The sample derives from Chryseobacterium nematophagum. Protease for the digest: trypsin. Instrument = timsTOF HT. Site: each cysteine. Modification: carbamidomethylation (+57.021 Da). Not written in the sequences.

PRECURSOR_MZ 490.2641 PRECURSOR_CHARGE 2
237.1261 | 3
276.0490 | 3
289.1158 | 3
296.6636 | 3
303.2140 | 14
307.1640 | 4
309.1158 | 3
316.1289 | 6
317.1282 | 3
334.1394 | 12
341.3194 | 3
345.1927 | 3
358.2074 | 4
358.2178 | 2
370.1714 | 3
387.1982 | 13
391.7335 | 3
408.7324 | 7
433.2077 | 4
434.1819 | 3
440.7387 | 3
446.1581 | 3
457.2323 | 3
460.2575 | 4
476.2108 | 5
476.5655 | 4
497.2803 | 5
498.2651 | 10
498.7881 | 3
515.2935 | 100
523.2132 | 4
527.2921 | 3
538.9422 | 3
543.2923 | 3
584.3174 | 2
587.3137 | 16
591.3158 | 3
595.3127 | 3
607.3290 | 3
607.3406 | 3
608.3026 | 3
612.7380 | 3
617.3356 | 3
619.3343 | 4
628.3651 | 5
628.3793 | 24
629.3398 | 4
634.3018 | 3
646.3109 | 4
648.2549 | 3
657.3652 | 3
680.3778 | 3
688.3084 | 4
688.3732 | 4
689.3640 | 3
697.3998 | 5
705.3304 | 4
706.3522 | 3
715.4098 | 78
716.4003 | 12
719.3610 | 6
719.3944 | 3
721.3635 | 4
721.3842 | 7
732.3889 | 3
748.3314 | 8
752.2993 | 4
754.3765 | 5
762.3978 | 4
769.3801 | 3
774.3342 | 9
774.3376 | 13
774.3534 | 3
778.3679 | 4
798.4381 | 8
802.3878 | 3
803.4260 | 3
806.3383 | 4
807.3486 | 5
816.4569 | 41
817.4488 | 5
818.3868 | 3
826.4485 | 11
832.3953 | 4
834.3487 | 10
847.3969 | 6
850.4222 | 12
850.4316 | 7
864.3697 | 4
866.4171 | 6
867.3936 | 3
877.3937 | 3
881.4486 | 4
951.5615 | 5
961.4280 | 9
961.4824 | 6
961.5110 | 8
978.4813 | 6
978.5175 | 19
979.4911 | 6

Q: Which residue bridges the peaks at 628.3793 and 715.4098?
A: The residue matching the gap of 87.0305 is serine (S), residue mass 87.0320.

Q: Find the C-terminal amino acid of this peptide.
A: K = lysine.

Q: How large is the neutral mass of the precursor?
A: 978.514 Da, obtained as 2 × (m/z − 1.00728).

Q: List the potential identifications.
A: YTSIPDRK (prob. 0.99)

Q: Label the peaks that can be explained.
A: 237.1261 -> a2; 303.2140 -> y2; 334.1394 -> b3-H2O; 358.2074 -> y6++; 408.7324 -> y7++; 497.2803 -> y4-H2O; 498.2651 -> y4-NH3; 515.2935 -> y4; 628.3793 -> y5; 697.3998 -> y6-H2O; 715.4098 -> y6; 816.4569 -> y7

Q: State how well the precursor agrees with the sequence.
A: The error is +0.2 ppm relative to the theoretical m/z of 490.2640.

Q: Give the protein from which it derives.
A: UDP-N-acetylmuramoyl-L-alanyl-D-glutamate--2,6-diaminopimelate ligase (murE, A0A3M7TEN1), residues 428 to 435.